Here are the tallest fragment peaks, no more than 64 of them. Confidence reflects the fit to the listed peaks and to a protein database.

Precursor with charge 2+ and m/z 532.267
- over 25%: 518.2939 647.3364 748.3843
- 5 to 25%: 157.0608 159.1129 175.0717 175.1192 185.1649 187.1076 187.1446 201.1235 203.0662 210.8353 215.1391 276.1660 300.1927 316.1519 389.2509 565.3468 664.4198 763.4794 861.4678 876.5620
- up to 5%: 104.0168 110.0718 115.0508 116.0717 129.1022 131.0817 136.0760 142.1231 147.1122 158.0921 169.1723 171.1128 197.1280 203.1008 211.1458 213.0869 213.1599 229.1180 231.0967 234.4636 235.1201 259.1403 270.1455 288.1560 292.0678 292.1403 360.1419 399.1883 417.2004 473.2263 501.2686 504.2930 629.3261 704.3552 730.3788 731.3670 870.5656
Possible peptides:
* SDITEEITR, 99%
Molecular formula: C43H74N12O19 | Calculated mass: 1062.5193 Da | Order not fixed by the main ion series: S1-D2
Peak assignments: y1-17 (158.0921), a2 (175.0717), y1 (175.1192), IT-28 internal (187.1446), IT-18 internal (197.1280), DI-28 internal (201.1235), b2 (203.0662), TE-28 internal (203.1008), TE-18 internal (213.0869), IT internal (215.1391), DI internal (229.1180), TE internal (231.0967), y2-17 (259.1403), y2 (276.1660), a3 (288.1560), b3 (316.1519), TEE internal (360.1419), y3 (389.2509), b4-18 (399.1883), b4 (417.2004), ITEE internal (473.2263), y4-17 (501.2686), y4 (518.2939), y5-18 (629.3261), y5 (647.3364), y6-18 (730.3788), y6 (748.3843), y7 (861.4678)

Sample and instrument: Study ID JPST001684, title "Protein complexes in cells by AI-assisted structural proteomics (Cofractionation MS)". The origin of the sample is Bacillus subtilis subsp. subtilis str. 168. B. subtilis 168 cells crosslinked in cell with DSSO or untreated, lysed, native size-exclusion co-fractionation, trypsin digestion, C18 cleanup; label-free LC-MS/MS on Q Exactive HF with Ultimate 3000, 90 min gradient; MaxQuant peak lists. Sample details: strain: 168. Proteins were cut into peptides with trypsin.